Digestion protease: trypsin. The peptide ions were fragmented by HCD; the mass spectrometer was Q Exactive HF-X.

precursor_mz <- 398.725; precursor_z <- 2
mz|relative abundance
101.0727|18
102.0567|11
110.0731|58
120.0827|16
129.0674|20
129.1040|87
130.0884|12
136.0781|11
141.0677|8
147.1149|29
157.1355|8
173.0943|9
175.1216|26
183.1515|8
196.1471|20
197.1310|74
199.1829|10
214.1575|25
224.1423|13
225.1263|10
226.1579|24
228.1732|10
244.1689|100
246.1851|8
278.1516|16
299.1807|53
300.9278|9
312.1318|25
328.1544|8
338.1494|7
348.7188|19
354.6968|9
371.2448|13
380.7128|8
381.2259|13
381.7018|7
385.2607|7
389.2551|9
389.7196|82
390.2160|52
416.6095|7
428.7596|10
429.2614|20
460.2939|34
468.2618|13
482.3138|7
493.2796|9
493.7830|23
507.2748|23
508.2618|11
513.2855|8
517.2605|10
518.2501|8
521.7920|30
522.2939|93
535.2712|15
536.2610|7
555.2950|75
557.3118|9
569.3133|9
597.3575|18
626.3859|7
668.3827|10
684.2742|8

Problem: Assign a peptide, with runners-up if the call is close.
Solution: QLSSHPK (very strong, 99%)

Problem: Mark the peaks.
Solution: 244.17 [y2]; 129.10 [y1-18]; 389.72 [precursor-18^2]; 555.30 [y5]; 110.07 [Imm-H]; 147.11 [y1]; 214.16 [a2]; 312.13 [int(SSH)]; 226.16 [y2-18]; 101.07 [a1]; 278.15 [y5^2]; 535.27 [b5-18]; 381.23 [y3]; 468.26 [y4]; 224.14 [b2-18]; 130.09 [y1-17]; 668.38 [y6]; 225.13 [b2-17]

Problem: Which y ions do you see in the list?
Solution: y1, y2, y3, y4, y5 and y6.

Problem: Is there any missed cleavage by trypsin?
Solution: No.

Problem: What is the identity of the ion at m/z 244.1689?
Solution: m/z 244.1689 corresponds to y2, i.e. the last 2 residues (PK), charge 1+.